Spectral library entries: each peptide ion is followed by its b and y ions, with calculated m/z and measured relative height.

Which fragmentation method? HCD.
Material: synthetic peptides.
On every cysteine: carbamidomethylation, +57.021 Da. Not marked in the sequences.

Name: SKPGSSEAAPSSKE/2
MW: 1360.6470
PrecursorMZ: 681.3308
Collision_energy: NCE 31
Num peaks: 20
148.060 10 y(1)
216.134 390 b(2)
276.155 50 y(2)
363.187 20 y(3)
450.219 20 y(4)
547.272 220 y(5)
573.767 999 y(12)++
607.804 40 b(13)++
618.309 50 y(6)
637.815 40 y(13)++
673.315 20 b(7)
689.346 50 y(7)
744.352 20 b(8)
815.389 110 b(9)
818.389 20 y(8)
905.421 30 y(9)
999.474 80 b(11)
1049.475 60 y(11)
1086.506 60 b(12)
1146.527 609 y(12)

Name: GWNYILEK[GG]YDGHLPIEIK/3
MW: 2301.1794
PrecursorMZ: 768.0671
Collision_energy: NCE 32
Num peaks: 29
147.113 240 y(1)
244.108 839 b(2)
260.197 360 y(2)
358.151 450 b(3)
389.239 150 y(3)
425.263 50 y(7)++
453.774 40 y(8)++
502.324 40 y(4)
511.287 30 y(9)++
521.214 200 b(4)
592.819 30 y(10)++
599.376 999 y(5)
634.298 50 b(5)
712.460 240 y(6)
713.888 290 y(11)++
747.382 20 b(6)
778.409 270 y(12)++
834.951 669 y(13)++
849.519 40 y(7)
876.425 50 b(7)
891.493 370 y(14)++
906.541 220 y(8)
973.025 200 y(15)++
1021.568 250 y(9)
1030.047 160 y(16)++
1184.631 330 y(10)
1426.769 90 y(11)
1555.812 100 y(12)
1668.896 70 y(13)

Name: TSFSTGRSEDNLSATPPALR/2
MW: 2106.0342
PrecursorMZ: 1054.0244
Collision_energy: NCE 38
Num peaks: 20
175.119 730 y(1)
189.087 154 b(2)
288.203 77 y(2)
456.293 154 y(4)
553.346 999 y(5)
591.755 77 b(11)++
654.393 154 y(6)
725.430 115 y(7)
737.358 154 b(7)
792.410 77 y(15)++
812.462 269 y(8)
953.432 115 b(9)
1039.589 960 y(10)
1068.459 999 b(10)
1154.616 192 y(11)
1182.502 115 b(11)
1283.659 77 y(12)
1295.586 77 b(12)
1370.691 269 y(13)
1554.703 115 b(15)

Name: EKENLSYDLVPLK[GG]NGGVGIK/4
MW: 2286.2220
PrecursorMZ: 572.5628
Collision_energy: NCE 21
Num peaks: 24
147.113 20 y(1)
351.177 30 b(6)++
366.221 40 y(10)+++
443.759 20 y(8)++
490.222 40 b(8)++
500.301 10 y(9)++
501.230 10 b(4)
529.635 60 y(14)+++
546.764 50 b(9)++
548.827 999 y(10)++
596.298 70 b(10)++
598.362 170 y(11)++
614.314 30 b(5)
644.373 40 y(7)
654.904 80 y(12)++
701.346 50 b(6)
712.417 180 y(13)++
714.379 10 b(19)+++
793.949 170 y(14)++
837.465 30 y(15)++
886.510 10 y(8)
979.437 50 b(8)
1092.521 80 b(9)
1096.647 70 y(10)

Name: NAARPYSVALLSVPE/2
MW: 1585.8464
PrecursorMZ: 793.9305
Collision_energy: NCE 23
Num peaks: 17
148.060 50 y(1)
245.113 999 y(2)
344.182 40 y(3)
431.214 20 y(4)
465.743 140 b(9)++
522.285 330 b(10)++
578.827 210 b(11)++
622.343 120 b(12)++
671.878 10 b(13)++
720.404 50 b(14)++
760.374 20 b(7)
859.442 30 b(8)
930.479 100 b(9)
1043.563 80 b(10)
1156.647 50 b(11)
1243.679 30 b(12)
1342.748 539 b(13)

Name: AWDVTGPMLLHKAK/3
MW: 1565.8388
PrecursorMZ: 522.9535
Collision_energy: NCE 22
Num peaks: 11
258.124 260 b(2)
373.151 90 b(3)
469.286 20 y(8)++
472.219 20 b(4)
483.304 10 y(4)
497.797 90 y(9)++
548.321 240 y(10)++
573.267 10 b(5)
597.855 150 y(11)++
655.368 999 y(12)++
748.408 40 y(13)++

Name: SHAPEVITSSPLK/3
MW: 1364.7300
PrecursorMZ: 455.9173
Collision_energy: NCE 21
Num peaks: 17
147.113 20 y(1)
225.098 30 b(2)
261.619 20 b(5)++
296.135 100 b(3)
311.153 60 b(6)++
316.684 100 y(6)++
357.250 60 y(3)
367.695 70 b(7)++
373.226 130 y(7)++
418.219 100 b(8)++
444.282 60 y(4)
522.231 280 b(5)
531.314 290 y(5)
621.299 949 b(6)
632.361 999 y(6)
734.383 120 b(7)
745.445 170 y(7)

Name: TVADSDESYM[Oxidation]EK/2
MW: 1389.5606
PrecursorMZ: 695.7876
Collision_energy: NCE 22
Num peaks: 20
147.113 20 y(1)
201.123 849 b(2)
272.160 180 b(3)
276.155 30 y(2)
387.187 110 b(4)
423.191 60 y(3)
474.219 40 b(5)
502.698 20 y(8)++
586.254 50 y(4)
589.246 30 b(6)
595.730 290 y(10)++
645.264 50 y(11)++
673.286 130 y(5)
718.289 30 b(7)
802.329 70 y(6)
805.321 10 b(8)
917.356 100 y(7)
1004.388 170 y(8)
1119.415 240 y(9)
1190.452 999 y(10)

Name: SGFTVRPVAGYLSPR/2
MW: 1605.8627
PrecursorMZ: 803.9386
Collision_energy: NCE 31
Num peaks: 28
175.119 250 y(1)
272.172 210 y(2)
292.129 130 b(3)
359.204 80 y(3)
393.177 210 b(4)
472.288 30 y(4)
480.269 40 y(9)++
486.767 20 b(10)++
492.245 40 b(5)
558.320 30 y(10)++
568.298 40 b(11)++
607.854 100 y(11)++
635.351 20 y(5)
648.346 300 b(6)
658.378 20 y(12)++
668.356 20 b(13)++
692.373 100 y(6)
760.423 20 y(14)++
763.410 100 y(7)
844.468 50 b(8)
862.478 40 y(8)
915.505 40 b(9)
959.531 999 y(9)
972.526 130 b(10)
1135.589 190 b(11)
1248.674 130 b(12)
1335.706 270 b(13)
1432.758 20 b(14)

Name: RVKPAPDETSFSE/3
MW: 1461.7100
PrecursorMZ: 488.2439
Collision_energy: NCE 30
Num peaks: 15
148.060 999 y(1)
235.092 579 y(2)
256.177 50 b(2)
276.684 20 b(5)++
382.724 60 b(7)++
384.272 60 b(3)
447.246 90 b(8)++
497.769 150 b(9)++
541.285 420 b(10)++
552.362 130 b(5)
614.820 110 b(11)++
658.336 90 b(12)++
764.441 50 b(7)
893.484 30 b(8)
1081.564 50 b(10)

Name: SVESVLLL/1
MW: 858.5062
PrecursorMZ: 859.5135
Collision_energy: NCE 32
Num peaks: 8
187.108 958 b(2)
245.186 187 y(2)
316.150 999 b(3)
358.270 42 y(3)
403.182 728 b(4)
502.251 562 b(5)
615.335 354 b(6)
728.419 62 b(7)

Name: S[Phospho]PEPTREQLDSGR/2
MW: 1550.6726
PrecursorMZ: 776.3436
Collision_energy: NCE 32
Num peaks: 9
175.119 30 y(1)
319.172 280 y(3)
434.199 10 y(4)
579.797 190 y(10)++
644.318 90 y(11)++
675.342 20 y(6)
692.844 999 y(12)++
804.385 20 y(7)
1233.515 20 b(10)

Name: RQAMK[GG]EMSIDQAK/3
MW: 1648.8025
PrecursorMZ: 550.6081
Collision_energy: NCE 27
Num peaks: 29
147.113 90 y(1)
218.150 60 y(2)
285.167 70 b(2)
331.179 10 y(6)++
346.208 90 y(3)
356.204 190 b(3)
365.195 130 b(5)++
396.700 50 y(7)++
429.716 190 b(6)++
461.235 280 y(4)
487.245 589 b(4)
495.236 160 b(7)++
538.752 50 b(8)++
574.320 310 y(5)
582.290 100 y(9)++
595.294 20 b(9)++
647.810 20 y(10)++
652.808 30 b(10)++
661.352 999 y(6)
683.329 20 y(11)++
716.837 10 b(11)++
729.382 110 b(5)
752.356 20 b(12)++
792.392 599 y(7)
858.425 140 b(6)
921.435 300 y(8)
989.466 20 b(7)
1076.498 10 b(8)
1163.573 20 y(9)

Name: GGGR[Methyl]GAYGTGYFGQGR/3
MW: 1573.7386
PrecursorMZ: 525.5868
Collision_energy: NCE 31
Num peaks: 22
175.119 40 y(1)
232.140 50 y(2)
282.648 120 y(5)++
317.159 10 b(7)++
342.188 20 b(4)
360.199 80 y(3)
364.180 30 y(6)++
396.193 20 b(9)++
399.210 20 b(5)
417.220 879 y(4)
424.704 20 b(10)++
470.247 70 b(6)
564.289 999 y(5)
633.310 120 b(7)
690.332 160 b(8)
727.352 200 y(6)
784.374 290 y(7)
791.379 80 b(9)
848.401 320 b(10)
885.421 30 y(8)
942.443 30 y(9)
1011.464 130 b(11)